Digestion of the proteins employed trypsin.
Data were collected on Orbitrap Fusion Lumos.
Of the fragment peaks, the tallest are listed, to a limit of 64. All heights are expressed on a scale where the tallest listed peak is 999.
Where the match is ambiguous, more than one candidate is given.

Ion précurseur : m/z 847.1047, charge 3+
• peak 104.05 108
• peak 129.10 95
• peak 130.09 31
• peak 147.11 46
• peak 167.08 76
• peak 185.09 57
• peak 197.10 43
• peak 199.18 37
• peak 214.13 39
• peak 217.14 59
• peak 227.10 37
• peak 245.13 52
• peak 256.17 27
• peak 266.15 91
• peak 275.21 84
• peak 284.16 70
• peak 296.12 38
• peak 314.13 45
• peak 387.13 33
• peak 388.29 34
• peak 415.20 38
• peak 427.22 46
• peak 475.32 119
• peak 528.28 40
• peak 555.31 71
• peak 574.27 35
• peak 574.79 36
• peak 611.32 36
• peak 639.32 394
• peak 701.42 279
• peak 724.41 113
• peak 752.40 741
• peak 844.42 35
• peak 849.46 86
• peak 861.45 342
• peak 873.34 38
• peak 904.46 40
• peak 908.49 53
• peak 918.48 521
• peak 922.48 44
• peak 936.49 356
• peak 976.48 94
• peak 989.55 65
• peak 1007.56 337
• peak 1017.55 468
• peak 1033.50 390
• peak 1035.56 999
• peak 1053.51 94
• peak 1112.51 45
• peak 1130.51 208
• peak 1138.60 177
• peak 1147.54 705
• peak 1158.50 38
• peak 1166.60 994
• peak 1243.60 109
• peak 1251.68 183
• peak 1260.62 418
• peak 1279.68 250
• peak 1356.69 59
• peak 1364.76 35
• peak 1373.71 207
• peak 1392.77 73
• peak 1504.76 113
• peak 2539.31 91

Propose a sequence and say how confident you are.
GRPGAAELPSVMLLNGDC[Carbamidomethyl]PESLKK - 0.99

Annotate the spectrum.
147.11 → y1
275.21 → y2
388.29 → y3
475.32 → y4
701.42 → y6
861.45 → y7
976.48 → y8
1033.50 → y9
1147.54 → y10
574.27 → y10 2+
1260.62 → y11
1373.71 → y12
1504.76 → y13
214.13 → b2
639.32 → b7
752.40 → b8
849.46 → b9
936.49 → b10
1035.56 → b11
1166.60 → b12
1279.68 → b13
1392.77 → b14
129.10 → y1-H2O
130.09 → y1-NH3
844.42 → y7-NH3
1130.51 → y10-NH3
1243.60 → y11-NH3
197.10 → b2-NH3
918.48 → b10-H2O
1017.55 → b11-H2O
611.32 → a7
724.41 → a8
908.49 → a10
1007.56 → a11
1138.60 → a12
1251.68 → a13
1364.76 → a14
2539.31 → prec
167.08 → internal PS-H2O
185.09 → internal PS
217.14 → internal ML-CO
227.10 → internal PE
245.13 → internal ML
266.15 → internal PSV-H2O
284.16 → internal PSV
296.12 → internal PES-H2O
314.13 → internal PES
387.13 → internal C[Carbamidomethyl]PE
415.20 → internal PSVM
427.22 → internal ELPS
528.28 → internal PSVML
555.31 → internal PESLK
104.05 → immonium M

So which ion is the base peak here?
It is b11 at m/z 1035.56: the first 11 residues (GRPGAAELPSV), charge 1+.